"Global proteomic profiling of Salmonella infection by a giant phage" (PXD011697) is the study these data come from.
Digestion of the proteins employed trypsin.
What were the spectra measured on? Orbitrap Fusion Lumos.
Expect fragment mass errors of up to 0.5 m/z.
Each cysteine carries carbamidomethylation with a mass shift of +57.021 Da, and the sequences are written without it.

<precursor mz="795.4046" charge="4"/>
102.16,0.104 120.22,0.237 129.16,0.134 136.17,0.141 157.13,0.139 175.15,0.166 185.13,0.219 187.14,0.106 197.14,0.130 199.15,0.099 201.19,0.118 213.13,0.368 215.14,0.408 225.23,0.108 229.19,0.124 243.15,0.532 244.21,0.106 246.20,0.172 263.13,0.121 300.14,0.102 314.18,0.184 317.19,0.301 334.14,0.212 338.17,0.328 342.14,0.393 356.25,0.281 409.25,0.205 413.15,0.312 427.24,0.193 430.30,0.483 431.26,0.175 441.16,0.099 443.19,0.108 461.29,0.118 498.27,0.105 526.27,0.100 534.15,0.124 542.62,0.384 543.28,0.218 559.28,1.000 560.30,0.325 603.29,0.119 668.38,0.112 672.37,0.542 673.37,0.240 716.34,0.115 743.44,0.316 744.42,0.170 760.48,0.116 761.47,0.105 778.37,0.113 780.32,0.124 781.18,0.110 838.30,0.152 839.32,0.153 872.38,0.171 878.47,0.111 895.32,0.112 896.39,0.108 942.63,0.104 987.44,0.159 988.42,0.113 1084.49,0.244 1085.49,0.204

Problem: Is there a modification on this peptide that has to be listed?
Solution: Modifications to report: none.

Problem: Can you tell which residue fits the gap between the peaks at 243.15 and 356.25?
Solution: The spacing comes out at 113.10. That corresponds to leucine or isoleucine (L/I), residue mass 113.08.

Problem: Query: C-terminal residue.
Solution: That is arginine (R).

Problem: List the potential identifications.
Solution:
- ELLAFDAPDLDLFHPAEVTPDEAIELAAR (0.99)

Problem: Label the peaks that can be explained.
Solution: 157.13 is y1-H2O, 175.15 is y1, 215.14 is a2, 243.15 is b2, 246.20 is y2, 300.14 is y3-NH3, 317.19 is y3, 338.17 is b3-H2O, 356.25 is b3, 409.25 is b4-H2O, 427.24 is b4, 430.30 is y4, 431.26 is y4 iso1, 559.28 is y5, 560.30 is y5 iso1, 672.37 is y6, 673.37 is y6 iso1, 743.44 is y7, 744.42 is y7 iso1, 760.48 is b7, 872.38 is y8, 987.44 is y9, 988.42 is y9 iso1, 1084.49 is y10